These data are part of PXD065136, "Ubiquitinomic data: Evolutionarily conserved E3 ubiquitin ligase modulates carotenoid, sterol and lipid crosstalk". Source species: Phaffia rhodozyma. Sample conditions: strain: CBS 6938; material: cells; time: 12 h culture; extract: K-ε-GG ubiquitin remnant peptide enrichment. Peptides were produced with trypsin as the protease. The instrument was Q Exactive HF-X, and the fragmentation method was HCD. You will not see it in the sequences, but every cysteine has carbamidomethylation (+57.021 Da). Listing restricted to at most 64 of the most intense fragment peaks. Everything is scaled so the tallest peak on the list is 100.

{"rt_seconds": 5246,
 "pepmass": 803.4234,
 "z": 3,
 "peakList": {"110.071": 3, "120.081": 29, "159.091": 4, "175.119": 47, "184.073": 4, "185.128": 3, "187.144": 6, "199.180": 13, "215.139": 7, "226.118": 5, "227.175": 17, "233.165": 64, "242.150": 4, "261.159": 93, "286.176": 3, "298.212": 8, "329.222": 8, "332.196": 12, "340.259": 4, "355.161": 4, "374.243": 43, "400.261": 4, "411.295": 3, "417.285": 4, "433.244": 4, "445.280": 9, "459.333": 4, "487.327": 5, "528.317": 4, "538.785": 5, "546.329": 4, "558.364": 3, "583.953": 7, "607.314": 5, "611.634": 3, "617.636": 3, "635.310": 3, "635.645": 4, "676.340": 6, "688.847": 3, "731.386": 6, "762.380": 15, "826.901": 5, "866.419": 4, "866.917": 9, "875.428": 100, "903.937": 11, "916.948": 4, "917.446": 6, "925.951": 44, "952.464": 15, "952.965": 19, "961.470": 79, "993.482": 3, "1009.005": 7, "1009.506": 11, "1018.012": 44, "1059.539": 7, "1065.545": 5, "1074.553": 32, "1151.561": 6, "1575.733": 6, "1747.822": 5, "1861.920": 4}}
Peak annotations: 175.119 = y1 +R, 676.340 = y6, 538.785 = y9++ +PFR, 607.314 = y10++ +H, 688.847 = y11++ +Y, 762.380 = y12++ +F, 826.901 = y13++ +E, 875.428 = y14++ +P, 925.951 = y15++ +T, 961.470 = y16++ +A, 1018.012 = y17++ +L, 1074.553 = y18++ +L, 261.159 = b2 +FL, 374.243 = b3 +L, 487.327 = b4 +L, 558.364 = b5 +A, 1059.539 = y9-NH3, 866.419 = y14-H2O++, 866.917 = y14-NH3++, 916.948 = y15-H2O++, 917.446 = y15-NH3++, 952.464 = y16-H2O++, 952.965 = y16-NH3++, 1009.005 = y17-H2O++, 1009.506 = y17-NH3++, 1065.545 = y18-H2O++, 233.165 = a2, 459.333 = a4, 185.128 = internal LA, 199.180 = internal LL-CO, 227.175 = internal LL, 286.176 = internal LAT, 298.212 = internal LLA, 340.259 = internal LLL, 411.295 = internal LLLA, 110.071 = imm(H), 120.081 = imm(F)
Top hit: FLLLATPEFYHPFRPAAFDR
Reliability: 0.99
Calculated monoisotopic mass: 2407.2477 Da
Backbone bonds with an ion: 12 of 19
From protein: Ribosomal protein S24/S35, mitochondrial, conserved domain (A0A0F7SPX7)
Observed mass: 2407.248 Da
Order taken from the database: F1-L2, P12-R14, P15-D19